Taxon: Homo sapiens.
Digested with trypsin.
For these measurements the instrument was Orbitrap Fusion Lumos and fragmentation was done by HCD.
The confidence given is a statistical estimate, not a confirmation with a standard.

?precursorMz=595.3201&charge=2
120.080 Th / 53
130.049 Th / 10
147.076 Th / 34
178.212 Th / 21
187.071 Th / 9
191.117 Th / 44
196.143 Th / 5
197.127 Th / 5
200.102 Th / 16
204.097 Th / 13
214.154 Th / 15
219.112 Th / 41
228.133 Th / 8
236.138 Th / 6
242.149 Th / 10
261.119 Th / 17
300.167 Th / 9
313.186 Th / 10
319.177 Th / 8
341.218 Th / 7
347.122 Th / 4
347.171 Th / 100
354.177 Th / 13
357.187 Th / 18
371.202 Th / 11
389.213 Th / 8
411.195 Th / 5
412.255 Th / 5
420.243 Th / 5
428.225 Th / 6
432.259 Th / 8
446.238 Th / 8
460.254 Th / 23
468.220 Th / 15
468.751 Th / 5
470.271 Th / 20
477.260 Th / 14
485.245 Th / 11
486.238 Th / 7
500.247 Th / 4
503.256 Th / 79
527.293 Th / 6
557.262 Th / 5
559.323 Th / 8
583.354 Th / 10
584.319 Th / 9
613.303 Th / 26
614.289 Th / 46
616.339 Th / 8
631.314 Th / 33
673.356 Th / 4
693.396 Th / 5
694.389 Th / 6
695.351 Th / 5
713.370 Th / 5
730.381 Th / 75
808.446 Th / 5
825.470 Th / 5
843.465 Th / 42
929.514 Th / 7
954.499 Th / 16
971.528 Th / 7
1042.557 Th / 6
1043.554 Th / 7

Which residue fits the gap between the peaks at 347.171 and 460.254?
The gap comes to 113.083. The residue that fits is leucine or isoleucine (L/I), residue mass 113.084.

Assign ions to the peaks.
147.08 = y1 +Q; 204.10 = y2 +G; 261.12 = y3 +G; 503.26 = y4 +K[GG]; 631.31 = y5 +Q; 730.38 = y6 +V; 843.47 = y7 +I; 971.53 = y8 +Q; 1042.56 = y9 +A; 219.11 = b2 +FA; 347.17 = b3 +Q; 460.25 = b4 +I; 559.32 = b5 +V; 929.51 = b7 +QK[GG]; 1043.55 = b9 +GG; 130.05 = y1-NH3; 187.07 = y2-NH3; 485.25 = y4-H2O; 614.29 = y5-NH3; 954.50 = y8-NH3; 191.12 = a2; 319.18 = a3; 432.26 = a4; 200.10 = internal AQ; 214.15 = internal QI-CO; 228.13 = internal VQ; 242.15 = internal QI; 300.17 = internal K[GG]G; 313.19 = internal AQI; 341.22 = internal QIV; 357.19 = internal K[GG]GG; 371.20 = internal QK[GG]; 412.26 = internal AQIV; 428.23 = internal QK[GG]G; 470.27 = internal VQK[GG]; 527.29 = internal VQK[GG]G; 583.35 = internal IVQK[GG]; 120.08 = Imm-F

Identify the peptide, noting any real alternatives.
FAQIVQK[GG]GGQ (confidence 0.99)

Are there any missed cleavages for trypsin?
None were missed.

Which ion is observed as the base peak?
m/z 347.171 is b3: the first 3 residues (FAQ), charge 1+.

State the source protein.
Mitochondrial import inner membrane translocase subunit Tim8 B (TIMM8B, Q9Y5J9), residues 74 to 83.